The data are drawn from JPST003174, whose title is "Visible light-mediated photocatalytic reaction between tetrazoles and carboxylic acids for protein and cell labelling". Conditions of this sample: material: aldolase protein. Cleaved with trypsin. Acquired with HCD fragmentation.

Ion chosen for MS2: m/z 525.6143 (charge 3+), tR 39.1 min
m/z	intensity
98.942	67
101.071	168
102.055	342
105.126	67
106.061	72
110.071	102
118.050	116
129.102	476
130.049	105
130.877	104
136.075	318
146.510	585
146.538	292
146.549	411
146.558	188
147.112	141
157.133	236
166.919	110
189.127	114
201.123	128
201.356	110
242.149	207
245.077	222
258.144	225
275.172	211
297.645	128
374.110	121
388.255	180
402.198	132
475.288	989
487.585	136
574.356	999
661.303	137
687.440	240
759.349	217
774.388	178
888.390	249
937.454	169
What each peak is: y1 +K (147.112) | y2 +Q (275.172) | y3 +L (388.255) | y4 +S (475.288) | y5 +V (574.356) | y6 +L (687.440) | b3 +SK[Carboxymethyl]Q (402.198) | b4^2 +L (258.144) | b6 +ED (759.349) | b7 +E (888.390) | y1-H2O (129.102) | Q immonium (101.071) | E immonium (102.055)
Peptide candidates:
  SK[Carboxymethyl]QLEDELVSLQK, leaning, 70%
  anything else, doubtful, 30%